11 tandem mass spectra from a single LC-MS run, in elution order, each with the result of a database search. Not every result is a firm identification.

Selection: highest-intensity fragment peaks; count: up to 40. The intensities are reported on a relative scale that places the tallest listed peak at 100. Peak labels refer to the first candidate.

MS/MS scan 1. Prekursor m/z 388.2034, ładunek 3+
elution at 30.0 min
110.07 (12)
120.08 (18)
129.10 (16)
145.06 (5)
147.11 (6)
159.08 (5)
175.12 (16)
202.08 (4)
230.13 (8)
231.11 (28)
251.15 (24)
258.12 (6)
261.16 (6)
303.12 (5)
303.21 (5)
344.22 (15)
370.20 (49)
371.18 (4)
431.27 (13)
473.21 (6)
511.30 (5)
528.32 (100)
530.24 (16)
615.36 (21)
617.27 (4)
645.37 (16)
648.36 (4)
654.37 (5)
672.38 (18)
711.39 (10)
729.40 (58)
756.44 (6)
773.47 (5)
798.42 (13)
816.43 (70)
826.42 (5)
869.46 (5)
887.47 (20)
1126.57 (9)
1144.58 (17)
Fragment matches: immonium F (120.08) | SG internal (145.06) | AS internal (159.08) | y1 (175.12) | SGG internal (202.08) | b2-18 (258.12) | y2 (303.21) | y3 (431.27) | b5-18 (473.21) | y4-17 (511.30) | y4 (528.32) | b6-18 (530.24) | y5 (615.36) | b7-18 (617.27) | y6-18 (654.37) | y6 (672.38) | y7-18 (711.39) | y7 (729.40) | y8-18 (798.42) | y8 (816.43) | y9-18 (869.46) | y9 (887.47)
Likeliest peptide: QFASGGSPQKR - high
Observed mass: 1161.588 Da

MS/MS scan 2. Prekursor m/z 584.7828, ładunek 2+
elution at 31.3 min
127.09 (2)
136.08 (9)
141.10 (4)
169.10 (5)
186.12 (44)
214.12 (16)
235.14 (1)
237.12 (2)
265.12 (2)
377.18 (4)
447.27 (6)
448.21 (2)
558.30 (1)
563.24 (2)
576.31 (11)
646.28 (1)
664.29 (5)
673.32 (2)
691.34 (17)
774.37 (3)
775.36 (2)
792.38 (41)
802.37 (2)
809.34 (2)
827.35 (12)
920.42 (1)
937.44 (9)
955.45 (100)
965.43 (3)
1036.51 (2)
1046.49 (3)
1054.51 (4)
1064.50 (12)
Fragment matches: immonium Y (136.08) | a2 (186.12) | b2 (214.12) | YT-28 internal (237.12) | YT internal (265.12) | b3 (377.18) | y4 (447.27) | y5-18 (558.30) | y5 (576.31) | y6-18 (673.32) | y6 (691.34) | y7-18 (774.37) | y7-17 (775.36) | y7 (792.38) | y8-18 (937.44) | y8 (955.45) | y9-18 (1036.51) | y9 (1054.51)
Likeliest peptide: NVYTDESGRK - high
Observed mass: 1167.551 Da

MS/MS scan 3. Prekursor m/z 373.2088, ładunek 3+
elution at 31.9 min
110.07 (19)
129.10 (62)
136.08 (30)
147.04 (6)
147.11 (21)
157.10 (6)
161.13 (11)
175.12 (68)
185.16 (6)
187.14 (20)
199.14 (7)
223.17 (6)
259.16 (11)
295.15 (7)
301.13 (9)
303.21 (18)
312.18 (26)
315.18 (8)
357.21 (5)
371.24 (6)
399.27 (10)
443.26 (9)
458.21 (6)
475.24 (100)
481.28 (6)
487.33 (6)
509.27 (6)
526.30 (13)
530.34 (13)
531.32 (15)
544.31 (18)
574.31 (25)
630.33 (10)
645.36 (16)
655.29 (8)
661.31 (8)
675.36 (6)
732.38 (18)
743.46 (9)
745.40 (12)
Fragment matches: immonium H (110.07) | GV-28 internal (129.10) | immonium Y (136.08) | GV internal (157.10) | y1 (175.12) | y2-17 (295.15) | YH internal (301.13) | y2 (312.18) | b5 (443.26) | y3-17 (458.21) | y3 (475.24) | b6-18 (526.30) | b6 (544.31) | y4 (574.31) | y5 (675.36) | y6 (732.38)
Likeliest peptide: KGVTGTVYHR - high
Observed mass: 1116.605 Da

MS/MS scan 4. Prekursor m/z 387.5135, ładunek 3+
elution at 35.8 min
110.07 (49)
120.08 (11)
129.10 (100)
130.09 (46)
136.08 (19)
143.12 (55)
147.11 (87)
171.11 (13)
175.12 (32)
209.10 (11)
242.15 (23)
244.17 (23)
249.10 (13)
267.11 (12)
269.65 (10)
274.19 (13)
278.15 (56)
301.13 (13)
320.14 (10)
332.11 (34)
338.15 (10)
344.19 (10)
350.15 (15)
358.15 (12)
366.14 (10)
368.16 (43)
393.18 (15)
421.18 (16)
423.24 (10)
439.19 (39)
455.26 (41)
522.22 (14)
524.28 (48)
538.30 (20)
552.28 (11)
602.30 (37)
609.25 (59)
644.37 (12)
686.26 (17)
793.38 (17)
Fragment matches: immonium H (110.07) | y1-18 (129.10) | y1-17 (130.09) | y1 (147.11) | HA internal (209.10) | EH-18 internal (249.10) | EH internal (267.11) | y2 (278.15) | EHA-18 internal (320.14) | SED internal (332.11) | EHA internal (338.15) | b3-18 (350.15) | b3 (368.16) | y3 (393.18) | b4-18 (421.18) | b4 (439.19) | y4 (522.22) | a5 (524.28) | b5 (552.28) | y5 (609.25) | y7 (793.38)
Likeliest peptide: TEHAISEDMK - high
Observed mass: 1159.519 Da

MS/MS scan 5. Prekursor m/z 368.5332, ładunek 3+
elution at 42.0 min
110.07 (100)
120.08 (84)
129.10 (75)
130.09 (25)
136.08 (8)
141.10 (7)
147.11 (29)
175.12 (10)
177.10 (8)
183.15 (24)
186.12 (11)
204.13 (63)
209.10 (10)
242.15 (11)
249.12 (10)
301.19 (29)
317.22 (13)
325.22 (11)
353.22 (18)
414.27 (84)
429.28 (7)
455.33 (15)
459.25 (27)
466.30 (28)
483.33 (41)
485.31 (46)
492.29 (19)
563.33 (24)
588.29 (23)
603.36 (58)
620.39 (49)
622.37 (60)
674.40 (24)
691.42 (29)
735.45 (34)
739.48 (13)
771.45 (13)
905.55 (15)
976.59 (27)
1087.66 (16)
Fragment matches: immonium F (120.08) | y1-18 (129.10) | y1-17 (130.09) | y1 (147.11) | y2-18 (186.12) | y2 (204.13) | y3 (301.19) | y4 (429.28)
Likeliest peptide: EGFNNLKPGK - fairly high
Observed mass: 1102.578 Da

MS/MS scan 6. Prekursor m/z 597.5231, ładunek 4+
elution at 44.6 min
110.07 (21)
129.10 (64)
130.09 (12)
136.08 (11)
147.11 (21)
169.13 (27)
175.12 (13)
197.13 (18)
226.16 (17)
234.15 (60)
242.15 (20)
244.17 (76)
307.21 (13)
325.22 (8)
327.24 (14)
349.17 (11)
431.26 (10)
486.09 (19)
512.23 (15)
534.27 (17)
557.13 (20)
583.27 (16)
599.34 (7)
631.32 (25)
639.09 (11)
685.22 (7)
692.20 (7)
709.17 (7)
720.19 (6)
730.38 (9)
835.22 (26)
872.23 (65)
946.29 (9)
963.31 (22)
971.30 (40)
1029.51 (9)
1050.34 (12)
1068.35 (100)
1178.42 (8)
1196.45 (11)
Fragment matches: immonium H (110.07) | immonium Y (136.08) | y1 (175.12) | y6 (631.32) | y7 (730.38) | y10 (1029.51)
Likeliest peptide: ISEIM[+15.9949]HTYDDHGNQVGGNIDR - low
Observed mass: 2386.063 Da

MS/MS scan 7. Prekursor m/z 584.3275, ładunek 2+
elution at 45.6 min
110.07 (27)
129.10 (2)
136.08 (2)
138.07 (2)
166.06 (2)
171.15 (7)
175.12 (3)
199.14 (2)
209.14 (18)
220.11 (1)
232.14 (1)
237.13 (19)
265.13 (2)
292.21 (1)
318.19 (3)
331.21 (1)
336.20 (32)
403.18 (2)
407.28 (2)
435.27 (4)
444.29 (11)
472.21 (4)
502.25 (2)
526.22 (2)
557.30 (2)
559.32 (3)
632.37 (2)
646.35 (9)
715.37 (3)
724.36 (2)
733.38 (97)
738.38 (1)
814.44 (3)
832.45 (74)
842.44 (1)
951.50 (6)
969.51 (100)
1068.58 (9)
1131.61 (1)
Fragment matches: immonium H (110.07) | a2 (171.15) | y1 (175.12) | b2 (199.14) | VH-28 internal (209.14) | y2 (232.14) | VH internal (237.13) | b3-18 (318.19) | y3 (331.21) | b3 (336.20) | SSDI internal (403.18) | a4 (407.28) | b4 (435.27) | y4 (444.29) | y5 (559.32) | y6 (646.35) | y7-18 (715.37) | b7 (724.36) | y7 (733.38) | y8-18 (814.44) | y8 (832.45) | y9-18 (951.50) | y9 (969.51) | y10 (1068.58)
Likeliest peptide: VVHVSSDIVGR - high
Observed mass: 1166.640 Da

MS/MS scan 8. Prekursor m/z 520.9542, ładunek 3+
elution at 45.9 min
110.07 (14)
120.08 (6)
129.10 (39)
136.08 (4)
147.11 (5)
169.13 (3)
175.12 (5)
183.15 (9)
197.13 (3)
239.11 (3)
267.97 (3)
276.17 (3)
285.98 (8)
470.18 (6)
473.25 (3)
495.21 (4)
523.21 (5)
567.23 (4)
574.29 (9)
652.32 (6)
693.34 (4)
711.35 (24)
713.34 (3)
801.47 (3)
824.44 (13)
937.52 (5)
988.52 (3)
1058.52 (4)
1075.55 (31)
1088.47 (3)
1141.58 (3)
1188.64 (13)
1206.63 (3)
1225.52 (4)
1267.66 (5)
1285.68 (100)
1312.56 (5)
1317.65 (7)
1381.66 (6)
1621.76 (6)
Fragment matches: immonium F (120.08) | y1 (175.12) | b2 (276.17) | b10 (988.52) | y10-17 (1058.52) | y10 (1075.55) | y11 (1188.64) | y12-18 (1267.66) | y12 (1285.68)
Likeliest peptide: FKPISAATGDEIRR - fairly high
Observed mass: 1559.841 Da
Apparently also in the isolation window: AC[+57.0215]HTPIQEGM[+15.9949]IIHTNSPR/4 at m/z 520.25, with b4 (470.18) | y4 (473.25) | b5 (567.23) | y5 (574.29) | y6 (711.35) | y7 (824.44) | y8 (937.52) | y10 (1141.58)

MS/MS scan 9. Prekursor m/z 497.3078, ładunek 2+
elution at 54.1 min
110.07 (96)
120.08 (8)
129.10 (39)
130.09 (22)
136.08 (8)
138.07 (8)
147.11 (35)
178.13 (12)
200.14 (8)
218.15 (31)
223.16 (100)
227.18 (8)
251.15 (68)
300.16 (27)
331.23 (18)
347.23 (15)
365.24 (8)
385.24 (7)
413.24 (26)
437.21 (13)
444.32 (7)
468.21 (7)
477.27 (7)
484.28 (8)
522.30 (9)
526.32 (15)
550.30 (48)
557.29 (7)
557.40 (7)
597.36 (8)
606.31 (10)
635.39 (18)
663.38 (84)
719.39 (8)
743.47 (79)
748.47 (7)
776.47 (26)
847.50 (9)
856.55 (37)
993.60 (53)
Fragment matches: immonium H (110.07) | y1-18 (129.10) | y1-17 (130.09) | y1 (147.11) | y2 (218.15) | a2 (223.16) | LL internal (227.18) | b2 (251.15) | IGE internal (300.16) | y3 (331.23) | IGEL internal (413.24) | b4 (437.21) | y4 (444.32) | a5 (522.30) | b5 (550.30) | y5 (557.40) | a6 (635.39) | b6 (663.38) | y7 (743.47) | a7 (748.47) | b7 (776.47) | b8 (847.50) | y8 (856.55) | parent (993.60)
Likeliest peptide: HIGELLLAK - high
Observed mass: 992.601 Da
Apparently also in the isolation window: AKEDIITIEVGSSK/3 at m/z 497.28, with b2 (200.14) | y5 (477.27) | b5 (557.29) | y6 (606.31) | y7 (719.39)

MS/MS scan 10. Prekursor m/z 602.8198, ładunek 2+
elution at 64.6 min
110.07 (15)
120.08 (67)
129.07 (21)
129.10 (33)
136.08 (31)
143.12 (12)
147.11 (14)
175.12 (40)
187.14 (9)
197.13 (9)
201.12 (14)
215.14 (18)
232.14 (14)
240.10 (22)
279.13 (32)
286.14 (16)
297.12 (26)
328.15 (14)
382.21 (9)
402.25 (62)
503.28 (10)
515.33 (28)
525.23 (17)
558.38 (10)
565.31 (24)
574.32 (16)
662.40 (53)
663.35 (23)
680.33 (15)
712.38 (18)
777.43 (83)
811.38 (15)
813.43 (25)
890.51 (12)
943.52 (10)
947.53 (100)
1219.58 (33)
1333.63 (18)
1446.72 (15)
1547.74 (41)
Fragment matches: immonium F (120.08) | y1 (175.12) | y2 (232.14) | b2-18 (240.10) | GLD internal (286.14) | b3-18 (297.12) | y4 (402.25) | y5 (515.33) | b5-18 (525.23) | y6 (662.40) | y7 (777.43) | y8 (890.51) | y9 (947.53)
Likeliest peptide: EQGLDFIGIGR - high
Observed mass: 1203.625 Da

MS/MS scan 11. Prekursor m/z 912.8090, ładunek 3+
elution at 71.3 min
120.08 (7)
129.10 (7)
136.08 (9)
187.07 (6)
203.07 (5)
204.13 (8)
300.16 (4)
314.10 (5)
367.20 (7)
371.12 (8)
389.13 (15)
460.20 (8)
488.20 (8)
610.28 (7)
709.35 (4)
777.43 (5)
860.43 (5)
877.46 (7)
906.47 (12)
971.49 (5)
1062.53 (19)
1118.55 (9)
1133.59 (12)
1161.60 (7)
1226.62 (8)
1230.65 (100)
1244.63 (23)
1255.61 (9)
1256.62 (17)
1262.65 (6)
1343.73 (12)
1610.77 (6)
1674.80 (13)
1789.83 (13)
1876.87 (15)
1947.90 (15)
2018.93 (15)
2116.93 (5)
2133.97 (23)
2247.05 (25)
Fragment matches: immonium F (120.08) | y6 (777.43) | b8-17 (860.43) | b8 (877.46) | y7 (906.47) | b19-18^2 (971.49) | b11 (1062.53) | y9 (1133.59) | b12 (1161.60) | y10 (1230.65) | b13-18 (1244.63) | b13 (1262.65) | y11 (1343.73)
Likeliest peptide: QPHQSSIVAGGVTMLPNIEVVEQFR - fairly high
Observed mass: 2735.405 Da

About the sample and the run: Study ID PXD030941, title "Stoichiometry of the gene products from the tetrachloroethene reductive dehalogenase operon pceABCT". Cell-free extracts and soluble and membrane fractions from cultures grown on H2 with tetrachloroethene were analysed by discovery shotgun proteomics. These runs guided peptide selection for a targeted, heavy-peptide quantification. Digest: trypsin. Note that the instrument was Orbitrap Exploris 480.